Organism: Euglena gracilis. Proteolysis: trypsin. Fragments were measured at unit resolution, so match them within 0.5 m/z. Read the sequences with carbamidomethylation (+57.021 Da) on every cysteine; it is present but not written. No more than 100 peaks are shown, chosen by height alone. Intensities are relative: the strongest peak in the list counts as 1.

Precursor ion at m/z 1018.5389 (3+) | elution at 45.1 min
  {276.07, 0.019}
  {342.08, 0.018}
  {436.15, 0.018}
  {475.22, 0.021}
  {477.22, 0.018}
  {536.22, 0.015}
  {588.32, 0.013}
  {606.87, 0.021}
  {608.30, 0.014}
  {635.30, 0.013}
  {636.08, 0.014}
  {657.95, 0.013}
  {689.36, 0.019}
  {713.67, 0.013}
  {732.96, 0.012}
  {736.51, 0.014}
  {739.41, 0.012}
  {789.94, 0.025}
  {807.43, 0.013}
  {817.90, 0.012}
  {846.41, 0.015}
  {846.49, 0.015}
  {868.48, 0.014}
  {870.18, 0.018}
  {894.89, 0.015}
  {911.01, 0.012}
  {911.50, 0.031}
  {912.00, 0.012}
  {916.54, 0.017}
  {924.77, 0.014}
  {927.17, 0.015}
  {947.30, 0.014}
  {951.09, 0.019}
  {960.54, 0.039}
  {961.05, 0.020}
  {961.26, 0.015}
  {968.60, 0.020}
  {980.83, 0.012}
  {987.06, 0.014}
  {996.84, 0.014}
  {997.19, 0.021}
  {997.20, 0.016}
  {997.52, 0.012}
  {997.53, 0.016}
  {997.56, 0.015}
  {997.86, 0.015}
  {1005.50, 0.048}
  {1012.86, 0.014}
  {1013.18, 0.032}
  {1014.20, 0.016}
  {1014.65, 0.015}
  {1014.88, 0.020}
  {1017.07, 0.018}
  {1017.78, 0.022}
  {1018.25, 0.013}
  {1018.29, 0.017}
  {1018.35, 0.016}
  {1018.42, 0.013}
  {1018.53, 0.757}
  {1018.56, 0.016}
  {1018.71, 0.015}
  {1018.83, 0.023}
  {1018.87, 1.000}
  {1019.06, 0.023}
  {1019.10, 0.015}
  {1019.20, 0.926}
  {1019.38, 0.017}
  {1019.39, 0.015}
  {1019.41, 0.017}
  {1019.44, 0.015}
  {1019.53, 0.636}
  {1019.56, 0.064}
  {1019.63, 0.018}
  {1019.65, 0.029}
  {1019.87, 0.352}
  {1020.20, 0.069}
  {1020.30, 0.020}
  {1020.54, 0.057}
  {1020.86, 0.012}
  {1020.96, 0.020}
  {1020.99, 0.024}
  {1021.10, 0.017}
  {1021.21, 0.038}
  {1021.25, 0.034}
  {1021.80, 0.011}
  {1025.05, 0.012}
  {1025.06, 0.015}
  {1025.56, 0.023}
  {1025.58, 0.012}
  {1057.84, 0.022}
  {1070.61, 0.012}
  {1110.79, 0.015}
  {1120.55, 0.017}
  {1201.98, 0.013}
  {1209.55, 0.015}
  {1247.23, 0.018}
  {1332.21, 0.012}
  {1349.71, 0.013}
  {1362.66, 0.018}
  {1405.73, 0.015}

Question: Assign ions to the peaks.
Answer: 475.22 y4; 588.32 y5; 689.36 y6; 1005.50 y9; 1362.66 y12; 807.43 y22+++; 276.07 b2; 536.22 b4; 635.30 b5; 739.41 b13++; 789.94 b14++; 911.50 b16++; 1025.56 b18++; 1012.86 prec-H2O+++

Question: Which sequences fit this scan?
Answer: M[Oxidation]QIFVKTLTGKTITLEVESNDTIDNVK, near certain